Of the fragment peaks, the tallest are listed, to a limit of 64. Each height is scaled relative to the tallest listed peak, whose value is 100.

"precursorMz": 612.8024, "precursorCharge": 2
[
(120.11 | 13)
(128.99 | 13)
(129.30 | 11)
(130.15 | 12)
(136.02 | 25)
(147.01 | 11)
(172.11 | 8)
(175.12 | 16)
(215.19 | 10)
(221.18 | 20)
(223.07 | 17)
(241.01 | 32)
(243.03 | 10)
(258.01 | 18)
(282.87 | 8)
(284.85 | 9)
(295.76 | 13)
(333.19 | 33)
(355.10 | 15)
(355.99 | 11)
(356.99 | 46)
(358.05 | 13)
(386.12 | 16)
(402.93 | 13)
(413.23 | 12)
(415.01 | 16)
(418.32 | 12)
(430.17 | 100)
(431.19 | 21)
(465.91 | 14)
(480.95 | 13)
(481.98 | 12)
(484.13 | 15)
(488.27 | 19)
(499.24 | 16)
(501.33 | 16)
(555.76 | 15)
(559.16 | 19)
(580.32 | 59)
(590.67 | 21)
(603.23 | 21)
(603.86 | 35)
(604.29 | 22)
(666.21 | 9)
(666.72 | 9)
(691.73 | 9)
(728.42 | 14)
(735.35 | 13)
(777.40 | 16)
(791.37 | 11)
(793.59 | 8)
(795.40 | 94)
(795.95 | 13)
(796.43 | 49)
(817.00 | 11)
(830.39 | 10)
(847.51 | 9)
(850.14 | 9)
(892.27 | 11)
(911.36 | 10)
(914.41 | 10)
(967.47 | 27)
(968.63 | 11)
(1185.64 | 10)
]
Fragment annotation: 175.12 y1 +R; 666.21 y6; 795.40 y7 +E; 967.47 y9 +GN[+0.9840]; 258.01 b2 +TR; 430.17 b4 +GN[+0.9840]; 559.16 b5 +E; 777.40 y7-H2O; 413.23 b4-NH3; 791.37 a7; 603.86 parent-H2O++; 120.11 imm. F; 431.19 b4 13C; 968.63 y9 13C
Call: TRGN[+0.9840]ELFSSGR, tentative
Observed mass: 1223.590 Da

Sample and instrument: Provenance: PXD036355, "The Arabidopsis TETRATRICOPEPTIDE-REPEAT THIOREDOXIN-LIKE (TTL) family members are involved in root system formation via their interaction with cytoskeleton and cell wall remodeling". Derived from Arabidopsis thaliana. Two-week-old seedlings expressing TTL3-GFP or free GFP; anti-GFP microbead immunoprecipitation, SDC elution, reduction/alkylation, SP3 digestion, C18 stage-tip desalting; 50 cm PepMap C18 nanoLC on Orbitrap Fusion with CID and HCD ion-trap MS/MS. Recorded for this sample: material: seedlings (2-week-old); extract: anti-GFP immunoprecipitate. The sample was digested using trypsin. Which instrument? Orbitrap Fusion. Expect fragment mass errors of up to 0.5 m/z.